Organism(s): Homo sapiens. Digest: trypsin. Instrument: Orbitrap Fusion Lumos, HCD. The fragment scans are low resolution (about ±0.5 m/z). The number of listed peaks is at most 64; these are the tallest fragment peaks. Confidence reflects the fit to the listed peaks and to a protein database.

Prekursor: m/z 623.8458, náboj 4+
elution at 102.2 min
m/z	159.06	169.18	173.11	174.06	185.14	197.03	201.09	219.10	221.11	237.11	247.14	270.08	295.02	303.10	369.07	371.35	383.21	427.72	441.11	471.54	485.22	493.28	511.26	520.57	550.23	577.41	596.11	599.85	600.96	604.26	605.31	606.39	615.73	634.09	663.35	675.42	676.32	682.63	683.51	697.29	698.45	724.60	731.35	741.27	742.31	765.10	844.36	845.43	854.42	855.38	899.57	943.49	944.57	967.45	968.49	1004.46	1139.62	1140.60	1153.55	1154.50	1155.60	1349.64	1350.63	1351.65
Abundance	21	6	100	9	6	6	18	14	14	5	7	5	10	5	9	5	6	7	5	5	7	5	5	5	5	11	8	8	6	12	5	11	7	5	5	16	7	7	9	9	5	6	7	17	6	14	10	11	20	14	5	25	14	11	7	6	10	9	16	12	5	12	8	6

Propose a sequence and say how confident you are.
SIFVFTHVLVPVWIIHYYMK [99%]

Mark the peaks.
173.11 -> a2; 159.06 -> immonium W; 854.42 -> y6; 201.09 -> b2; 741.27 -> y5; 675.42 -> y10^2; 1153.55 -> y8; 765.10 -> y18^3; 221.11 -> y3^2; 604.26 -> y4; 1154.50 -> y8 iso1; 1349.64 -> y10; 577.41 -> y8^2; 967.45 -> y7; 1350.63 -> y10 iso1; 968.49 -> y7 iso1; 427.72 -> y6^2; 742.31 -> y5 iso1; 605.31 -> y4 iso1; 371.35 -> y5^2; 441.11 -> y3; 899.57 -> y14^2

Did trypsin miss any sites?
No.